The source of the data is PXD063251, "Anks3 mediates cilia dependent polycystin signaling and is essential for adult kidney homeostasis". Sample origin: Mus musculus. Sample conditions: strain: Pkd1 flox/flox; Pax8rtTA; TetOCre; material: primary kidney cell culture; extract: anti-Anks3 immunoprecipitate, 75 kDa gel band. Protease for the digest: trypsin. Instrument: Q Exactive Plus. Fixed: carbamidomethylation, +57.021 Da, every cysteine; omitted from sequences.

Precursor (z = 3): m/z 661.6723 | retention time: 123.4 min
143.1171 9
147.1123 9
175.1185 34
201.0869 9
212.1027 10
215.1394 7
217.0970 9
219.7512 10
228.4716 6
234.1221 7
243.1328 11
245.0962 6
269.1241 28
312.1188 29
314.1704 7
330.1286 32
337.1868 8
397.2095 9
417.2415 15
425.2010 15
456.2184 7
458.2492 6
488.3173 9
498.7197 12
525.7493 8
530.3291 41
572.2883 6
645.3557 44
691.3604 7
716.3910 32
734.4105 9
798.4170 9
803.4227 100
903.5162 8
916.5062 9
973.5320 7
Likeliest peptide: EAELLQDPNGLSADIIER (0.99)
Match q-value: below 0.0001
Residues whose order the peaks leave open: E1-A2, L4-N9, I16-E17
Peaks accounted for: 175.1185 is y1, 417.2415 is y3, 530.3291 is y4, 645.3557 is y5, 716.3910 is y6, 803.4227 is y7, 916.5062 is y8, 973.5320 is y9, 201.0869 is b2, 330.1286 is b3, 312.1188 is b3-H2O, 425.2010 is b4-H2O, 212.1027 is int. PN, 215.1394 is int. EL-CO, 243.1328 is int. EL, 269.1241 is int. PNG, 314.1704 is int. AEL